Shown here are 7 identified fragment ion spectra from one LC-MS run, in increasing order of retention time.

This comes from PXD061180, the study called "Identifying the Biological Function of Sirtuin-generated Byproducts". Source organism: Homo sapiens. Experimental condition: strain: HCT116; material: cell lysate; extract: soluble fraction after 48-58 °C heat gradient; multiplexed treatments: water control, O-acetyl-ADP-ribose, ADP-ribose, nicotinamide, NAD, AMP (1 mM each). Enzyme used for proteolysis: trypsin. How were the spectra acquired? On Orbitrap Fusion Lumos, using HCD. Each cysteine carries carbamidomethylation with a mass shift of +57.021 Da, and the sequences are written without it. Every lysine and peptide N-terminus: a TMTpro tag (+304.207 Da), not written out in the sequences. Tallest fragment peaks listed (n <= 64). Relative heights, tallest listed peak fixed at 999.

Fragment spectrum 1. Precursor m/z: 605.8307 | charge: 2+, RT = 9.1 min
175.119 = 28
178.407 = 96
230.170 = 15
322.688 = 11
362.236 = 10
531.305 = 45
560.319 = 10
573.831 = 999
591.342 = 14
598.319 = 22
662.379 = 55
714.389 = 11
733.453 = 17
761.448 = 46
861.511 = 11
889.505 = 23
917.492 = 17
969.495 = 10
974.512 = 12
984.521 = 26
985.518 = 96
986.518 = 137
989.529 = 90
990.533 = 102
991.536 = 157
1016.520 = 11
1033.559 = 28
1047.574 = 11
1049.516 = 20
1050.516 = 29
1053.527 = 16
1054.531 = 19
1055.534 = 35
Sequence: GAGTAVQM[Oxidation]R
Conf.: 0.90
Mass error: +0.7 ppm | Species: Homo sapiens | Neutral mass: 1209.647 Da
Matched peaks:
175.119 = 28 (y1)
178.407 = 96 (?)
230.170 = 15 (?)
322.688 = 11 (?)
362.236 = 10 (b1)
531.305 = 45 (?)
560.319 = 10 (?)
573.831 = 999 (prec-CH4SO(2+))
591.342 = 14 (b4)
598.319 = 22 (?)
662.379 = 55 (b5)
714.389 = 11 (y7-CH4SO)
733.453 = 17 (a6)
761.448 = 46 (b6)
861.511 = 11 (a7)
889.505 = 23 (b7)
917.492 = 17 (?)
969.495 = 10 (?)
974.512 = 12 (?)
984.521 = 26 (?)
985.518 = 96 (?)
986.518 = 137 (?)
989.529 = 90 (?)
990.533 = 102 (?)
991.536 = 157 (?)
1016.520 = 11 (?)
1033.559 = 28 (?)
1047.574 = 11 (?)
1049.516 = 20 (?)
1050.516 = 29 (?)
1053.527 = 16 (?)
1054.531 = 19 (?)
1055.534 = 35 (?)

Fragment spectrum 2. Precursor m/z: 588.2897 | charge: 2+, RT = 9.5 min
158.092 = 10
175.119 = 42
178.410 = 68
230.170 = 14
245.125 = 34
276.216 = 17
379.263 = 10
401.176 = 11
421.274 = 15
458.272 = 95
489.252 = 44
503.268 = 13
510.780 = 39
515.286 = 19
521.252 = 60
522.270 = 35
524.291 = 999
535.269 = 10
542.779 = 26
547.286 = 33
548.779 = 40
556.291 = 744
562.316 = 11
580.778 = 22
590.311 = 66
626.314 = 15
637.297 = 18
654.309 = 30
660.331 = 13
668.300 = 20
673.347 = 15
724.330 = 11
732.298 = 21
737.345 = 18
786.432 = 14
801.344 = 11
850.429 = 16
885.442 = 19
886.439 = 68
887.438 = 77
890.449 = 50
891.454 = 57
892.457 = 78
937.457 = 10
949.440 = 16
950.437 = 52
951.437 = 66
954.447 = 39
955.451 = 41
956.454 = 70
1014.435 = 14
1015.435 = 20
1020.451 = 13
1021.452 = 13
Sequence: M[Oxidation]SDM[Oxidation]LSR
Conf.: 0.90
Mass error: +0.1 ppm | Species: Homo sapiens | Neutral mass: 1174.565 Da
Matched peaks:
158.092 = 10 (y1-NH3)
175.119 = 42 (y1)
178.410 = 68 (?)
230.170 = 14 (?)
245.125 = 34 (y2-NH3)
276.216 = 17 (?)
379.263 = 10 (?)
401.176 = 11 (?)
421.274 = 15 (?)
458.272 = 95 (y4-CH4SO)
489.252 = 44 (?)
503.268 = 13 (?)
510.780 = 39 (?)
515.286 = 19 (?)
521.252 = 60 (?)
522.270 = 35 (y4)
524.291 = 999 (?)
535.269 = 10 (?)
542.779 = 26 (?)
547.286 = 33 (?)
548.779 = 40 (?)
556.291 = 744 (prec-CH4SO(2+))
562.316 = 11 (?)
580.778 = 22 (?)
590.311 = 66 (b3-CH4SO)
626.314 = 15 (a3)
637.297 = 18 (y5)
654.309 = 30 (b3)
660.331 = 13 (y6-CH4SO)
668.300 = 20 (?)
673.347 = 15 (?)
724.330 = 11 (y6)
732.298 = 21 (?)
737.345 = 18 (b4-CH4SO)
786.432 = 14 (?)
801.344 = 11 (b4)
850.429 = 16 (b5-CH4SO)
885.442 = 19 (?)
886.439 = 68 (?)
887.438 = 77 (?)
890.449 = 50 (?)
891.454 = 57 (?)
892.457 = 78 (?)
937.457 = 10 (b6-CH4SO)
949.440 = 16 (?)
950.437 = 52 (?)
951.437 = 66 (?)
954.447 = 39 (?)
955.451 = 41 (?)
956.454 = 70 (?)
1014.435 = 14 (?)
1015.435 = 20 (?)
1020.451 = 13 (?)
1021.452 = 13 (?)

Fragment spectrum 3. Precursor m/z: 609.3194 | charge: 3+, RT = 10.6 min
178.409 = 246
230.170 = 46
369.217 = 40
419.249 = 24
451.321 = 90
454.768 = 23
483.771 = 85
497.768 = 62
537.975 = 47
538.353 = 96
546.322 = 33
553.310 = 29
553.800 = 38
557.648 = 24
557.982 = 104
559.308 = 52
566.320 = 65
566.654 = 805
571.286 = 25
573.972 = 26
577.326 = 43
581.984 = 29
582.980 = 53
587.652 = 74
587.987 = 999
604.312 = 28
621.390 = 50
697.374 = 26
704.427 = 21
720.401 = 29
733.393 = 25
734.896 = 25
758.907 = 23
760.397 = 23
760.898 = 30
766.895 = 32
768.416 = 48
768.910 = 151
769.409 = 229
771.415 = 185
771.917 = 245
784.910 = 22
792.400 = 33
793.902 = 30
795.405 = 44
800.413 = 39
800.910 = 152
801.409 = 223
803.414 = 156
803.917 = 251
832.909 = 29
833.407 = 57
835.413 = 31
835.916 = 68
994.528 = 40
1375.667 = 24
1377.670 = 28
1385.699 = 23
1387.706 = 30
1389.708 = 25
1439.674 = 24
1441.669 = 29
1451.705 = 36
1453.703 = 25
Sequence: RFEQEM[Oxidation]M[Oxidation]SK
Conf.: 0.90
Mass error: +0.2 ppm | Species: Homo sapiens | Neutral mass: 1824.936 Da
Matched peaks:
178.409 = 246 (?)
230.170 = 46 (?)
369.217 = 40 (b3(2+))
419.249 = 24 (?)
451.321 = 90 (y1)
454.768 = 23 (?)
483.771 = 85 (?)
497.768 = 62 (b5(2+))
537.975 = 47 (?)
538.353 = 96 (y2)
546.322 = 33 (?)
553.310 = 29 (?)
553.800 = 38 (?)
557.648 = 24 (?)
557.982 = 104 (?)
559.308 = 52 (?)
566.320 = 65 (?)
566.654 = 805 (?)
571.286 = 25 (b6(2+))
573.972 = 26 (?)
577.326 = 43 (?)
581.984 = 29 (?)
582.980 = 53 (?)
587.652 = 74 (?)
587.987 = 999 (prec-CH4SO(3+))
604.312 = 28 (?)
621.390 = 50 (y3-CH4SO)
697.374 = 26 (?)
704.427 = 21 (?)
720.401 = 29 (b3-NH3)
733.393 = 25 (?)
734.896 = 25 (?)
758.907 = 23 (?)
760.397 = 23 (?)
760.898 = 30 (?)
766.895 = 32 (?)
768.416 = 48 (?)
768.910 = 151 (?)
769.409 = 229 (?)
771.415 = 185 (?)
771.917 = 245 (?)
784.910 = 22 (?)
792.400 = 33 (?)
793.902 = 30 (?)
795.405 = 44 (?)
800.413 = 39 (?)
800.910 = 152 (?)
801.409 = 223 (?)
803.414 = 156 (?)
803.917 = 251 (?)
832.909 = 29 (?)
833.407 = 57 (?)
835.413 = 31 (?)
835.916 = 68 (?)
994.528 = 40 (b5)
1375.667 = 24 (?)
1377.670 = 28 (?)
1385.699 = 23 (?)
1387.706 = 30 (?)
1389.708 = 25 (?)
1439.674 = 24 (?)
1441.669 = 29 (?)
1451.705 = 36 (?)
1453.703 = 25 (?)

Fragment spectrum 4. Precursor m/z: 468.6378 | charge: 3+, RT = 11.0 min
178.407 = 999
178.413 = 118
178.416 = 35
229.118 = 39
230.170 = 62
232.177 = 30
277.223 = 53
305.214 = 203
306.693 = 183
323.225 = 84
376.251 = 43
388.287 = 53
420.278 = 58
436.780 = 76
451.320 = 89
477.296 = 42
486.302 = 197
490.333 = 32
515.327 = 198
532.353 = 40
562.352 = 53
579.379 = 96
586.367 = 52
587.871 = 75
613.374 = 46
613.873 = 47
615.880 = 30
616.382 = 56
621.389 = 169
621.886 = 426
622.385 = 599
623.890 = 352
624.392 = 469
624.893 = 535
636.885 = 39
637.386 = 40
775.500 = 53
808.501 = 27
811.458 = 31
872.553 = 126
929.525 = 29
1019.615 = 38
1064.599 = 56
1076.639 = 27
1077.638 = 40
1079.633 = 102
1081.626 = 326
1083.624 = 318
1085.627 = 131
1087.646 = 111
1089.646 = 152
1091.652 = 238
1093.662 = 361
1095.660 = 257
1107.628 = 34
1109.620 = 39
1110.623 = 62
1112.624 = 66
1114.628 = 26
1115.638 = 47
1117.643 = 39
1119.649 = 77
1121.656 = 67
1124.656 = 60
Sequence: ARPPVQK
Conf.: 0.90
Mass error: +0.7 ppm | Species: Homo sapiens | Neutral mass: 1402.892 Da
Matched peaks:
178.407 = 999 (?)
178.413 = 118 (?)
178.416 = 35 (?)
229.118 = 39 (?)
230.170 = 62 (?)
232.177 = 30 (?)
277.223 = 53 (?)
305.214 = 203 (intact tag)
306.693 = 183 (b3-NH3(2+))
323.225 = 84 (?)
376.251 = 43 (b1)
388.287 = 53 (?)
420.278 = 58 (?)
436.780 = 76 (y5(2+))
451.320 = 89 (y1)
477.296 = 42 (b6(2+))
486.302 = 197 (?)
490.333 = 32 (?)
515.327 = 198 (b2-NH3)
532.353 = 40 (b2)
562.352 = 53 (y2-NH3)
579.379 = 96 (y2)
586.367 = 52 (?)
587.871 = 75 (?)
613.374 = 46 (?)
613.873 = 47 (?)
615.880 = 30 (?)
616.382 = 56 (?)
621.389 = 169 (?)
621.886 = 426 (?)
622.385 = 599 (?)
623.890 = 352 (?)
624.392 = 469 (?)
624.893 = 535 (?)
636.885 = 39 (?)
637.386 = 40 (?)
775.500 = 53 (y4)
808.501 = 27 (b5-NH3)
811.458 = 31 (?)
872.553 = 126 (y5)
929.525 = 29 (?)
1019.615 = 38 (?)
1064.599 = 56 (?)
1076.639 = 27 (?)
1077.638 = 40 (?)
1079.633 = 102 (?)
1081.626 = 326 (?)
1083.624 = 318 (?)
1085.627 = 131 (?)
1087.646 = 111 (?)
1089.646 = 152 (?)
1091.652 = 238 (?)
1093.662 = 361 (?)
1095.660 = 257 (?)
1107.628 = 34 (?)
1109.620 = 39 (?)
1110.623 = 62 (?)
1112.624 = 66 (?)
1114.628 = 26 (?)
1115.638 = 47 (?)
1117.643 = 39 (?)
1119.649 = 77 (?)
1121.656 = 67 (?)
1124.656 = 60 (?)

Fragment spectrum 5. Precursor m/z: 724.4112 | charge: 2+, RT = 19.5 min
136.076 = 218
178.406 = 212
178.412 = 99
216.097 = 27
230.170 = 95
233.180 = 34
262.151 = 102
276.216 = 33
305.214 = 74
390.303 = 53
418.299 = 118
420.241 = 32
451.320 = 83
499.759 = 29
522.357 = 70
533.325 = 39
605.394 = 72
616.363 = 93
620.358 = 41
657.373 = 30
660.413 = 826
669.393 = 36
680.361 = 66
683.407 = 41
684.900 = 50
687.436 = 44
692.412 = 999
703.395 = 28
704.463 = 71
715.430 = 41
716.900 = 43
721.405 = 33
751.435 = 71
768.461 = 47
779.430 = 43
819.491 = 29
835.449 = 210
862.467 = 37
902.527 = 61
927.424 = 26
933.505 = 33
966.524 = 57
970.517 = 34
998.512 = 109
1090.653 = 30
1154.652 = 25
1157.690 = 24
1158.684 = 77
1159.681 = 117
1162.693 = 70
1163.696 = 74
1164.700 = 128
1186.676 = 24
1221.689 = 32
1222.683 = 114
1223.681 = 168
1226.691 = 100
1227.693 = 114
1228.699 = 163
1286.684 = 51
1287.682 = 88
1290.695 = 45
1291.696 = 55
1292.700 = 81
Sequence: LM[Oxidation]DVM[Oxidation]AK
Conf.: 0.90
Mass error: +0.5 ppm | Species: Homo sapiens | Neutral mass: 1446.808 Da
Matched peaks:
136.076 = 218 (?)
178.406 = 212 (?)
178.412 = 99 (?)
216.097 = 27 (?)
230.170 = 95 (?)
233.180 = 34 (?)
262.151 = 102 (?)
276.216 = 33 (?)
305.214 = 74 (intact tag)
390.303 = 53 (a1)
418.299 = 118 (b1)
420.241 = 32 (?)
451.320 = 83 (y1)
499.759 = 29 (?)
522.357 = 70 (y2)
533.325 = 39 (?)
605.394 = 72 (y3-CH4SO)
616.363 = 93 (b3-CH4SO)
620.358 = 41 (?)
657.373 = 30 (?)
660.413 = 826 (?)
669.393 = 36 (y3)
680.361 = 66 (b3)
683.407 = 41 (?)
684.900 = 50 (?)
687.436 = 44 (?)
692.412 = 999 (prec-CH4SO(2+))
703.395 = 28 (?)
704.463 = 71 (y4-CH4SO)
715.430 = 41 (b4-CH4SO)
716.900 = 43 (?)
721.405 = 33 (?)
751.435 = 71 (y4-NH3)
768.461 = 47 (y4)
779.430 = 43 (b4)
819.491 = 29 (y5-CH4SO)
835.449 = 210 (?)
862.467 = 37 (b5-CH4SO)
902.527 = 61 (?)
927.424 = 26 (?)
933.505 = 33 (b6-CH4SO)
966.524 = 57 (y6-CH4SO)
970.517 = 34 (?)
998.512 = 109 (?)
1090.653 = 30 (?)
1154.652 = 25 (?)
1157.690 = 24 (?)
1158.684 = 77 (?)
1159.681 = 117 (?)
1162.693 = 70 (?)
1163.696 = 74 (?)
1164.700 = 128 (?)
1186.676 = 24 (?)
1221.689 = 32 (?)
1222.683 = 114 (?)
1223.681 = 168 (?)
1226.691 = 100 (?)
1227.693 = 114 (?)
1228.699 = 163 (?)
1286.684 = 51 (?)
1287.682 = 88 (?)
1290.695 = 45 (?)
1291.696 = 55 (?)
1292.700 = 81 (?)

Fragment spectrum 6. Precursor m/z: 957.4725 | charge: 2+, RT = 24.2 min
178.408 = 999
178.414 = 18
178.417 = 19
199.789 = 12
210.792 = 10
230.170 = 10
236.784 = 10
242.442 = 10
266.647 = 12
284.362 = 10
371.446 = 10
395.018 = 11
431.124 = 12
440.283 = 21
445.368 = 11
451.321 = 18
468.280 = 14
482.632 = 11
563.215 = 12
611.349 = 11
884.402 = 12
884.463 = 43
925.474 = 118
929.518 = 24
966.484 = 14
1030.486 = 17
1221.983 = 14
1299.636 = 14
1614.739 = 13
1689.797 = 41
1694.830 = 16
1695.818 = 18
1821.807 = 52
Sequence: YM[Oxidation]SNVDSWCK
Conf.: 0.90
Mass error: -0.2 ppm | Species: Homo sapiens | Neutral mass: 1912.930 Da
Matched peaks:
178.408 = 999 (?)
178.414 = 18 (?)
178.417 = 19 (?)
199.789 = 12 (?)
210.792 = 10 (?)
230.170 = 10 (?)
236.784 = 10 (?)
242.442 = 10 (?)
266.647 = 12 (?)
284.362 = 10 (?)
371.446 = 10 (?)
395.018 = 11 (?)
431.124 = 12 (?)
440.283 = 21 (a1)
445.368 = 11 (?)
451.321 = 18 (y1)
468.280 = 14 (b1)
482.632 = 11 (?)
563.215 = 12 (?)
611.349 = 11 (y2)
884.402 = 12 (?)
884.463 = 43 (y4)
925.474 = 118 (prec-CH4SO(2+))
929.518 = 24 (?)
966.484 = 14 (b6-CH4SO)
1030.486 = 17 (b6)
1221.983 = 14 (?)
1299.636 = 14 (y8)
1614.739 = 13 (?)
1689.797 = 41 (?)
1694.830 = 16 (?)
1695.818 = 18 (?)
1821.807 = 52 (?)

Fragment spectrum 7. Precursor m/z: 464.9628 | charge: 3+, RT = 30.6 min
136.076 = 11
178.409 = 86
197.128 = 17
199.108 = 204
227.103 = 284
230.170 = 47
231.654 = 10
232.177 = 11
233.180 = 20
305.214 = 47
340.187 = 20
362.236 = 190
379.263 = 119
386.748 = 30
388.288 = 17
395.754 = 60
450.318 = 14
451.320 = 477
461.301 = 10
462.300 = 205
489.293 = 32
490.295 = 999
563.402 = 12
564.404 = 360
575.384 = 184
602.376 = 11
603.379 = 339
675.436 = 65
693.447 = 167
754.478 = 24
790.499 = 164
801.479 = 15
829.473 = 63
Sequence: GQIPEIK
Conf.: 0.99
Mass error: +2.3 ppm | Species: Homo sapiens | Neutral mass: 1391.867 Da
Matched peaks:
136.076 = 11 (?)
178.409 = 86 (?)
197.128 = 17 (?)
199.108 = 204 (PE-CO internal)
227.103 = 284 (PE internal)
230.170 = 47 (?)
231.654 = 10 (?)
232.177 = 11 (?)
233.180 = 20 (?)
305.214 = 47 (intact tag)
340.187 = 20 (IPE internal)
362.236 = 190 (b1)
379.263 = 119 (?)
386.748 = 30 (y4-H2O(2+))
388.288 = 17 (?)
395.754 = 60 (y4(2+))
450.318 = 14 (?)
451.320 = 477 (y1)
461.301 = 10 (?)
462.300 = 205 (a2)
489.293 = 32 (?)
490.295 = 999 (b2)
563.402 = 12 (?)
564.404 = 360 (y2)
575.384 = 184 (a3)
602.376 = 11 (?)
603.379 = 339 (b3)
675.436 = 65 (y3-H2O)
693.447 = 167 (y3)
754.478 = 24 (?)
790.499 = 164 (y4)
801.479 = 15 (a5)
829.473 = 63 (b5)